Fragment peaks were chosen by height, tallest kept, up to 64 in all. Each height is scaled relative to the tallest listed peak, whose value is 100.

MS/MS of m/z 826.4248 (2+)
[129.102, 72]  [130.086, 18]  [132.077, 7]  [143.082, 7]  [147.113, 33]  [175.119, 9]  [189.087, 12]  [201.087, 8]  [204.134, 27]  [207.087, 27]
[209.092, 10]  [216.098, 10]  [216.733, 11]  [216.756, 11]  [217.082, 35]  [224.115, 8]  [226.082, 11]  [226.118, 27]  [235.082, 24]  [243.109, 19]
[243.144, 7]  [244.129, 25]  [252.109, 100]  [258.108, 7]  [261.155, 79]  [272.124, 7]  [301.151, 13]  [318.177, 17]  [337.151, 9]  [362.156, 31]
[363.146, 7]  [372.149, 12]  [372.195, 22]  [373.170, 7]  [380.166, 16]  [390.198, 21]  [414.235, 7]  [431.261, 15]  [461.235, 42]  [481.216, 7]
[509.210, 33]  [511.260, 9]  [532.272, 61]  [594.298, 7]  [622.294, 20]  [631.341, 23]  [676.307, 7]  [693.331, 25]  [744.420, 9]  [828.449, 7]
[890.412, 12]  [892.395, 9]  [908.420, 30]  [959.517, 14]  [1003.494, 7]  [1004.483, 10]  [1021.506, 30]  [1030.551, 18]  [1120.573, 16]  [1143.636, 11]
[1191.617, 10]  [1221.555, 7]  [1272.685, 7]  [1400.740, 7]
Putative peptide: HNQELASQLVAAENK - 99%
PTMs: none; Formula: C69H114N22O25; Monoisotopic mass: 1650.8325 Da; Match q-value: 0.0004; Taxon: Mus musculus; Observed mass: 1650.835 Da; Residues whose order the peaks leave open: H1-N2, S7-Q8
Explained peaks: y1 147.113, y2 261.155, y3 390.198, y4 461.235, y5 532.272, y6 631.341, y7 744.420, y9 959.517, y10 1030.551, y11 1143.636, y12 1272.685, y13 1400.740, b2 252.109, b3 380.166, b4 509.210, b5 622.294, b6 693.331, b8 908.420, b9 1021.506, b9++ 511.260, b10 1120.573, b11 1191.617, y1-H2O 129.102, y1-NH3 130.086, y2-H2O 243.144, y2-NH3 244.129, y3-NH3 373.170, b2-NH3 235.082, b3-H2O 362.156, b6-NH3 676.307, b8-H2O 890.412, b9-H2O 1003.494, b9-NH3 1004.483, a2 224.115, a4 481.216, a5 594.298, internal AA 143.082, internal AE 201.087, internal SQ 216.098, internal NQ 243.109, internal QE 258.108, internal AAE 272.124, internal NQE 372.149

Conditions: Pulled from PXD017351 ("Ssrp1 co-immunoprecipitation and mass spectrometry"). Biological source: Mus musculus. Sample conditions: strain: E14 embryonic stem cells; material: cells; treatment: control: 3HA tag only (empty pCAG-3HA); extract: anti-HA immunoprecipitation. Peptides were generated by digestion with trypsin. Setup: Q Exactive, HCD.